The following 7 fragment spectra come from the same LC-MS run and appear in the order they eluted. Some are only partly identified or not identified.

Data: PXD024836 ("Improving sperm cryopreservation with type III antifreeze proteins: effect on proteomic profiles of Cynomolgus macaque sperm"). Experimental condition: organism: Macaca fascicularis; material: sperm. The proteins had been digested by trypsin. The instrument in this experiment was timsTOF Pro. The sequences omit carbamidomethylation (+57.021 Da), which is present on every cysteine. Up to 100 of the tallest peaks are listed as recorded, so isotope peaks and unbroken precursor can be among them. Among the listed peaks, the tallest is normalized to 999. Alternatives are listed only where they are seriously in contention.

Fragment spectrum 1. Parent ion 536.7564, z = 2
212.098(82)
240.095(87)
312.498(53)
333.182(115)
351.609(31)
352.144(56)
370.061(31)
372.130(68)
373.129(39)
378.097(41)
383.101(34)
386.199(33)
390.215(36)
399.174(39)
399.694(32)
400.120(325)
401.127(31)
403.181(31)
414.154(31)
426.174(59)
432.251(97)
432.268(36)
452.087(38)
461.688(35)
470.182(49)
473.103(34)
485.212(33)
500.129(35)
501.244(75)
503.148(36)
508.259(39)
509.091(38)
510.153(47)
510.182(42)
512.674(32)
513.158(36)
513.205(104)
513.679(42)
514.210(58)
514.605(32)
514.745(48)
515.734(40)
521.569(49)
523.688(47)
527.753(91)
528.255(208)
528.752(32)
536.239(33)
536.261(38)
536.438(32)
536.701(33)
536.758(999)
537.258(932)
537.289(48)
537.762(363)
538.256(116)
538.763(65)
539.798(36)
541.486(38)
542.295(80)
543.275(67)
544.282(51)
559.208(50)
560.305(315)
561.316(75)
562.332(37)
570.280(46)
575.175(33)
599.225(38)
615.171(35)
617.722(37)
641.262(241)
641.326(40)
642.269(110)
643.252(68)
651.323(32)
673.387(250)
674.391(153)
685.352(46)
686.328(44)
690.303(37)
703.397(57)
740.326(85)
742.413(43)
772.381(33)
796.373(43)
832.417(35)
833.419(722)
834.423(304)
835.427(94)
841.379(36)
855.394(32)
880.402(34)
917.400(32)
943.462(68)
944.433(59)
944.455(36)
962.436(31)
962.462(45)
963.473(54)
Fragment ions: 333.182 y3; 432.251 y4; 560.305 y5; 673.387 y6; 833.419 y7; 944.433 y8; 240.095 b2; 400.120 b3; 513.205 b4; 641.262 b5; 740.326 b6; 841.379 b7; 542.295 y5-H2O; 543.275 y5-NH3; 383.101 b3-NH3; 880.402 b8-H2O; 212.098 a2; 372.130 a3; 485.212 a4; 527.753 parent-H2O^2+; 536.758 parent^2+; 386.199 int(QVTG); 501.244 int(CLQV); 401.127 b3 iso1; 514.210 b4 iso1; 537.258 parent^2+ iso1; 537.762 parent^2+ iso2; 642.269 b5 iso1; 674.391 y6 iso1; 834.423 y7 iso1; 835.427 y7 iso2
Putative peptide: QE[Dehydrated]CLQVTGR (probable, 85%) / anything else (unlikely, 15%)
Mass error: -13.9 ppm

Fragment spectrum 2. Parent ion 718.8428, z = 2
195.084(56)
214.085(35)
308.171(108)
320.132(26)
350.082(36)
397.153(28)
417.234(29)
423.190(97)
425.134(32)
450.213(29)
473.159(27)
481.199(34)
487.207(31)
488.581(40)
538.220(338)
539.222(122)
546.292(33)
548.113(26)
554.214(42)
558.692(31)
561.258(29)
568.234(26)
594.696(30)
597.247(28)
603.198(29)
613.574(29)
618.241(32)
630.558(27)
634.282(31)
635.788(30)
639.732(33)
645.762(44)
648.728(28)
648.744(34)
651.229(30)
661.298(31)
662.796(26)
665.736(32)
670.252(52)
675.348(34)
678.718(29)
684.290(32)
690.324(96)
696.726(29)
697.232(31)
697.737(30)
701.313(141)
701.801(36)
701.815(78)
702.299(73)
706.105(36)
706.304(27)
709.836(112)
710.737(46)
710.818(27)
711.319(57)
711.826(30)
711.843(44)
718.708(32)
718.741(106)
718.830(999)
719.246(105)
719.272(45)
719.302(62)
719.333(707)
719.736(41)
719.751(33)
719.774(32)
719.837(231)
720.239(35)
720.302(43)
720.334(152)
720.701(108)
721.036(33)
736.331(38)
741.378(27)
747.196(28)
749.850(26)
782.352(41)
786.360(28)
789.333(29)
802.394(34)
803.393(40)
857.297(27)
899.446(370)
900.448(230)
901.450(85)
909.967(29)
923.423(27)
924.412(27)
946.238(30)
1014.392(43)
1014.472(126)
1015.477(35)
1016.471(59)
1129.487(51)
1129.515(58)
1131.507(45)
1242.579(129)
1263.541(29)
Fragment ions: 417.234 y3; 802.394 y7; 899.446 y8; 1014.472 y9; 1129.515 y10; 1242.579 y11; 690.324 y12^2+; 195.084 b2; 308.171 b3; 423.190 b4; 538.220 b5; 706.304 b7; 709.836 parent-H2O^2+; 718.830 parent^2+; 481.199 int(HLDD); 539.222 b5 iso1; 900.448 y8 iso1; 901.450 y8 iso2; 1015.477 y9 iso1
Putative peptide: GHLDDPAGQEIER (probable, 90%)
Mass error: +1.3 ppm

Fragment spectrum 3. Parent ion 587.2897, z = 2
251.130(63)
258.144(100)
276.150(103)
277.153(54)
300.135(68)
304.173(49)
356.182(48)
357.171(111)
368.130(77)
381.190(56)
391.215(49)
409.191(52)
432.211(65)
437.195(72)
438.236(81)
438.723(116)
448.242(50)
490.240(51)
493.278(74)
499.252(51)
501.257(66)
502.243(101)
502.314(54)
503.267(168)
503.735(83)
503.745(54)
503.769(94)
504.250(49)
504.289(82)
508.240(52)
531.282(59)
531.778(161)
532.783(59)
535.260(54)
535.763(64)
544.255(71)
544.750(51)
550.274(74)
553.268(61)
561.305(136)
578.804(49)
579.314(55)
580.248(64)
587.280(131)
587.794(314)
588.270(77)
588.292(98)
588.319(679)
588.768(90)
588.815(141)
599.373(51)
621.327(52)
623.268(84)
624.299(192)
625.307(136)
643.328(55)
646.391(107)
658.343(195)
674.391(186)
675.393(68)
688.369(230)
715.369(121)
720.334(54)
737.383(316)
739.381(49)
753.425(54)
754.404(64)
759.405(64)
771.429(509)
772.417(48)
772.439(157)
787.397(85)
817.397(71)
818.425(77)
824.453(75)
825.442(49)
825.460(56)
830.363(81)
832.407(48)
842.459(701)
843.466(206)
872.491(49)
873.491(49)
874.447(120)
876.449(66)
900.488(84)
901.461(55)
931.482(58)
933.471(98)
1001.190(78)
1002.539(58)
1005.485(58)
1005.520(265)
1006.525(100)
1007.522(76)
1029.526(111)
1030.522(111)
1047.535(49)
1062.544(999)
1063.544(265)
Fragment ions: 553.268 y4; 624.299 y5; 737.383 y6; 874.447 y7; 1005.485 y8; 300.135 b3; 437.195 b4; 550.274 b5; 535.260 y4-H2O; 625.307 y5 iso1
Putative peptide: PAMHIAYQSR (probable, 90%)
Mass error: -9.5 ppm

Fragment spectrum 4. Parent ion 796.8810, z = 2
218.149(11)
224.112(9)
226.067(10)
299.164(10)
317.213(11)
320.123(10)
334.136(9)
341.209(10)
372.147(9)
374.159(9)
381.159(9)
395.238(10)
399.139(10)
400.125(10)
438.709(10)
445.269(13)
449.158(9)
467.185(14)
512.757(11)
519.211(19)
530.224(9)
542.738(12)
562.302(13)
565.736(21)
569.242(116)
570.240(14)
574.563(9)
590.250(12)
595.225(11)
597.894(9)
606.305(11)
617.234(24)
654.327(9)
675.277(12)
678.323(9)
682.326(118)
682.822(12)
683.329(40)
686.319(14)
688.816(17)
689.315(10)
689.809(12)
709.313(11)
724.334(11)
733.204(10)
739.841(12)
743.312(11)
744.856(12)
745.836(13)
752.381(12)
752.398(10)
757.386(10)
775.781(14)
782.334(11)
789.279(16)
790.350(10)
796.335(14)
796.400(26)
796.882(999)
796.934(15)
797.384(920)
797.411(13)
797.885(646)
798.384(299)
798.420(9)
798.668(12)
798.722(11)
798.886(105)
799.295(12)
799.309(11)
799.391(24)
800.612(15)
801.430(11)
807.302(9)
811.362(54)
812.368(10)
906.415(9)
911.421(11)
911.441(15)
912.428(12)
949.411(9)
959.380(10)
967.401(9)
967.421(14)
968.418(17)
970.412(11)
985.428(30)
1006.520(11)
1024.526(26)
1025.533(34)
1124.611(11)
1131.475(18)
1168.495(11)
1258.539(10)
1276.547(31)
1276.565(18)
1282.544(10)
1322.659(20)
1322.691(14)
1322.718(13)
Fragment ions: -
Putative peptide: no reliable match

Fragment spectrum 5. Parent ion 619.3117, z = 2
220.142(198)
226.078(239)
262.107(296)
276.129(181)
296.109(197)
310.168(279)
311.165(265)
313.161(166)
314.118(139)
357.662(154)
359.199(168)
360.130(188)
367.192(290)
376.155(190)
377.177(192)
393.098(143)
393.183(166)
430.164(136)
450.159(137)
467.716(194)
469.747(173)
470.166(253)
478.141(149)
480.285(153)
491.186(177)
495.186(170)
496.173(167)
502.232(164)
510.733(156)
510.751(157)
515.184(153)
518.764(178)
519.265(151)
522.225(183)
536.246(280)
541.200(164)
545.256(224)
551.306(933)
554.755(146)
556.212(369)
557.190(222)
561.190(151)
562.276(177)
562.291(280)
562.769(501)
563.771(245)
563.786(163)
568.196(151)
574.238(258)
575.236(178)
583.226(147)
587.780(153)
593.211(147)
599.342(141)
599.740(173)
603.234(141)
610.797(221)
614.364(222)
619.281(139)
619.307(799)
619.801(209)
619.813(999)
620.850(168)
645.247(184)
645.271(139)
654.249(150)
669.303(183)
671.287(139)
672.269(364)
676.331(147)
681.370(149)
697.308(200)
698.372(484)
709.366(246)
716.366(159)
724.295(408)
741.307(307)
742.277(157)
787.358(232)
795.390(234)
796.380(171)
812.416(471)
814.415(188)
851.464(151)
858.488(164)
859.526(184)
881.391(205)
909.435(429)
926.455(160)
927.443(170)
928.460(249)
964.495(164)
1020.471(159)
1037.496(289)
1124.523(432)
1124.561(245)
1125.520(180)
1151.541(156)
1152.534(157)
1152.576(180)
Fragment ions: 310.168 y2; 367.192 y3; 480.285 y4; 551.306 y5; 698.372 y6; 812.416 y7; 909.435 y8; 1037.496 y9; 1124.523 y10; 562.769 y10^2+; 928.460 b9; 681.370 y6-NH3; 795.390 y7-NH3; 1020.471 y9-NH3; 510.751 y9-NH3^2+; 311.165 b3-H2O; 522.225 b5-H2O; 669.303 b6-H2O; 741.307 b7-NH3; 610.797 parent-NH3^2+; 619.307 parent^2+; 430.164 int(N[Ammonia-loss]NFA); 619.813 parent^2+ iso1; 1125.520 y10 iso1
Putative peptide: LSQN[Ammonia-loss]NFALGYK (possible, 55%) / LSQ[Ammonia-loss]NNFALGYK (unlikely, 10%) / LSQNN[Ammonia-loss]FALGYK (unlikely, 10%) / anything else (unlikely, 25%)
Same sequence; the site is what is uncertain.

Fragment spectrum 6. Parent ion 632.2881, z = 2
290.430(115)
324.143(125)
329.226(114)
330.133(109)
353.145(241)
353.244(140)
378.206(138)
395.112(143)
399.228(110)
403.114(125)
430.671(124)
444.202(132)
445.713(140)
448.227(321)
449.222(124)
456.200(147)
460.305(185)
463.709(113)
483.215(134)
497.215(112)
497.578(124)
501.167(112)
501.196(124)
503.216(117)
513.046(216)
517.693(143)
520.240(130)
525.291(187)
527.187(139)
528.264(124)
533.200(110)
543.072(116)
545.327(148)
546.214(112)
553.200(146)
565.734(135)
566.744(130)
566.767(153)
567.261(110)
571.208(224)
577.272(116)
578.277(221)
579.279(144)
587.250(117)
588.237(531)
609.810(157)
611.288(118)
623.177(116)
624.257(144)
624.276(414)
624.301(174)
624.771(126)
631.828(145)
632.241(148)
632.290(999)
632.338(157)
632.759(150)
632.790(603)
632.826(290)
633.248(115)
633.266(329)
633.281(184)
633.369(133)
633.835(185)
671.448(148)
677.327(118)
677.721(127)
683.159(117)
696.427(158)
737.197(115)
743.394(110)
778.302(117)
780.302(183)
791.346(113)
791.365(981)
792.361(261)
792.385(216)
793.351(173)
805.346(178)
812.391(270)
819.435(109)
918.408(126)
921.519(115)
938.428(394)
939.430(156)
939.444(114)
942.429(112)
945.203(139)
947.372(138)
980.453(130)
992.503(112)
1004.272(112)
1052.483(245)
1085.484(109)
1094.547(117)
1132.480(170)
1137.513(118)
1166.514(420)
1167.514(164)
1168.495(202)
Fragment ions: 448.227 y4; 577.272 y5; 791.365 y7; 938.428 y8; 1052.483 y9; 1166.514 y10; 588.237 b5; 571.208 b5-NH3; 632.290 parent^2+; 632.790 parent^2+ iso1; 792.361 y7 iso1; 939.430 y8 iso1; 1167.514 y10 iso1
Putative peptide: PNNFDVEAAMR (confident, 99%)
Mass error: -7.7 ppm

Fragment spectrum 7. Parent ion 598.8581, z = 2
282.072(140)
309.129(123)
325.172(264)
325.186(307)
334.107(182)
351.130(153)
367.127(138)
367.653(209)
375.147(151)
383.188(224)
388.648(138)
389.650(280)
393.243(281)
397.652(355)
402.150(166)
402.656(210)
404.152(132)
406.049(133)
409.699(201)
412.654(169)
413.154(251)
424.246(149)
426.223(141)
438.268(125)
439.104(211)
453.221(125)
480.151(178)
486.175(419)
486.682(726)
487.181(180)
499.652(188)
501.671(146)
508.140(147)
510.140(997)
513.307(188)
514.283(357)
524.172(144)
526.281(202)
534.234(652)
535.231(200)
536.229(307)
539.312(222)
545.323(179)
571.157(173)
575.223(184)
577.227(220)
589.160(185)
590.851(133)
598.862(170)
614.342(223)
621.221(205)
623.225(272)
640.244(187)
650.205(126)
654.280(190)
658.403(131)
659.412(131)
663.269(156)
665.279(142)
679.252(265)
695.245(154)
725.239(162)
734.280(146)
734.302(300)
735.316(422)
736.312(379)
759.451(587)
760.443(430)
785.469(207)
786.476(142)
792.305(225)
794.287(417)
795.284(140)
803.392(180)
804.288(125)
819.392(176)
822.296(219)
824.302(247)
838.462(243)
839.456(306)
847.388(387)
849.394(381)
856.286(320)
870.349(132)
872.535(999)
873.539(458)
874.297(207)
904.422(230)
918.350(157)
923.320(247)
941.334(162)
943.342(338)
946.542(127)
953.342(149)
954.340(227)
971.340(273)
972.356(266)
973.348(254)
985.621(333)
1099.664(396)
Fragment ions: 545.323 y5; 658.403 y6; 759.451 y7; 872.535 y8; 985.621 y9; 1099.664 y10; 325.186 b3; 438.268 b4; 539.312 b5; 838.462 b8; 598.862 parent^2+; 873.539 y8 iso1
Putative peptide: PNIITLADIVK (probable, 90%)
Mass error: -13.3 ppm